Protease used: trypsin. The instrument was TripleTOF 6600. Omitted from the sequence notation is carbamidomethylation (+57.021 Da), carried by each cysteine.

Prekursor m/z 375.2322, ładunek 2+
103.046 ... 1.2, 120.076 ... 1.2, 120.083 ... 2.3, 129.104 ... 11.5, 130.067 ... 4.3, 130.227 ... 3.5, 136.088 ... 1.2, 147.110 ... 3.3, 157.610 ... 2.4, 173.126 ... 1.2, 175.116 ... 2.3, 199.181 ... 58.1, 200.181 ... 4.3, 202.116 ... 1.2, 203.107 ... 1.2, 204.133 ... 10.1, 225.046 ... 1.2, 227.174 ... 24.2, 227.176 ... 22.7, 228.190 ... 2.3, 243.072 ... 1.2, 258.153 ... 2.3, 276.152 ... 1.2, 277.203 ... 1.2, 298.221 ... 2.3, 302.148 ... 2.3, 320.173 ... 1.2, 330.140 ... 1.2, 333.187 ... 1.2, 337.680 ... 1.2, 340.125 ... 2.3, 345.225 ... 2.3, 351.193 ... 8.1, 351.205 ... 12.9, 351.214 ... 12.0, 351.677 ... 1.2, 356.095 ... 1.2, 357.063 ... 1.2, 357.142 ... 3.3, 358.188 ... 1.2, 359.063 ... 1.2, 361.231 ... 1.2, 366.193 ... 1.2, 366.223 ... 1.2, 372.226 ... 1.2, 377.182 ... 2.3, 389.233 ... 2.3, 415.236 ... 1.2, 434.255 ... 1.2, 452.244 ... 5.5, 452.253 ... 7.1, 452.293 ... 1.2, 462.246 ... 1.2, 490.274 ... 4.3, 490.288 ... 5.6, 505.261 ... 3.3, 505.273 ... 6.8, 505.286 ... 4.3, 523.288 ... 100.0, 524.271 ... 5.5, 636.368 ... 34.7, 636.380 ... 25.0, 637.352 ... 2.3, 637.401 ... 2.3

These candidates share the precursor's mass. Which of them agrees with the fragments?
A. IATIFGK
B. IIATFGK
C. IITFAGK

B, i.e. IIATFGK. The counts of b and y ions that match are 4 for A, 8 for B and 5 for C.

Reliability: 98%
Explained peaks: imm F (120.08), y1-H2O (129.10), y1 (147.11), a2 (199.18), a2 iso1 (200.18), y2 (204.13), b2 (227.18), b3 (298.22), y3-H2O (333.19), y3 (351.21), precursor-H2O^2 (366.22), internal ATFG (377.18), y4-H2O (434.26), y4 (452.25), y5-H2O (505.27), y5 (523.29), y6 (636.37)